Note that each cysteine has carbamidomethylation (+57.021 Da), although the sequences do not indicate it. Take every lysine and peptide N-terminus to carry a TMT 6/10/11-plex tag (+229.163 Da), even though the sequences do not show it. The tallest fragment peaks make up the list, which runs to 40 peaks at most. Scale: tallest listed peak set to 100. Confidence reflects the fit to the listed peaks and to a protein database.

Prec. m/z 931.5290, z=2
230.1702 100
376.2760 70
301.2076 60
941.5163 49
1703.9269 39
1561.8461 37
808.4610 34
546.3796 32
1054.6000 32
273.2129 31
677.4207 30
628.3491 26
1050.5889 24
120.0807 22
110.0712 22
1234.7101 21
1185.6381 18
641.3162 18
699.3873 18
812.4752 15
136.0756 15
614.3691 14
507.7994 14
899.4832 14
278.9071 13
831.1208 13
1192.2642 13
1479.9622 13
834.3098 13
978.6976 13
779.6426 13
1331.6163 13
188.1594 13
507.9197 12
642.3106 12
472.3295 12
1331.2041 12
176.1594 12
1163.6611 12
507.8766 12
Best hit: APTEALEIMMGLK (99%)
Modified residues: only the fixed ones
Chemical formula: C77[13C]8H146N16[15N]2O23S2
Calculated monoisotopic mass: 1861.0459 Da
Share of listed intensity explained: 66%
Backbone bonds with an ion: 9 of 12
Taxon: Felis catus
Residues whose order the peaks leave open: P2-E4, G11-L12
Fragment ions:
230.1702,tag ion
273.2129,a1
301.2076,b1
376.2760,y1
472.3295,y2-NH3
546.3796,y3
628.3491,b4
641.3162,int PTEALE
677.4207,y4
699.3873,b5
808.4610,y5
812.4752,b6
941.5163,b7
1050.5889,y7
1054.6000,b8
1185.6381,b9
1234.7101,y9
1561.8461,y12

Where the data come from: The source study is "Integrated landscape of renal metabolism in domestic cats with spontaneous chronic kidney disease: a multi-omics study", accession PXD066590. The biological source of the sample is Felis catus. Sample conditions: material: kidney medulla. The digestion used trypsin. The instrument in this experiment was Orbitrap Fusion Lumos.